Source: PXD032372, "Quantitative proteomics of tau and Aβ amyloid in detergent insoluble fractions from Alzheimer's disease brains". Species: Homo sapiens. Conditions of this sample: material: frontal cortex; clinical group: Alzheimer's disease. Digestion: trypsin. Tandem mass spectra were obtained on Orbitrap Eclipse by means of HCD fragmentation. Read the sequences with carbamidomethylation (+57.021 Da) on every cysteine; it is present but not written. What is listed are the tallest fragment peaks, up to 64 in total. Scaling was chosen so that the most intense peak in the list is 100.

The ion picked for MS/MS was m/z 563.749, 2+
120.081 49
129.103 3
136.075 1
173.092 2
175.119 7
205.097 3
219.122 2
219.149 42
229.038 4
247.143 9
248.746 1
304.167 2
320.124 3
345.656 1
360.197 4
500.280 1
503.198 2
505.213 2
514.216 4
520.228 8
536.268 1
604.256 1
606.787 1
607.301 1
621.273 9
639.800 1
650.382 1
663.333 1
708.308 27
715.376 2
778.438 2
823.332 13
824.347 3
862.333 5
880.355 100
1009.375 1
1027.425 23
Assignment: VFGDSTCGQR
Certainty: 99%
Modifications: only the fixed ones; Chemical formula: C45H71N15O17S; Calculated mass: 1125.4873 Da; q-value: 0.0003; Protein: Sterol carrier protein 2 (SCP2, P22307); Position in protein: 65-74; Species: Homo sapiens; Measured neutral mass: 1125.483 Da; Specificity: one end was not made by the enzyme
Interpreted peaks: 175.119 y1+, 360.197 y3+, 520.228 y4+, 621.273 y5+, 708.308 y6+, 823.332 y7+, 880.355 y8+, 1027.425 y9+, 514.216 y9++, 247.143 b2+, 304.167 b3+, 503.198 y4-NH3+, 345.656 y6-H2O++, 505.213 y9-H2O++, 219.149 a2+, 205.097 FG internal, 320.124 FGD internal, 120.081 imm F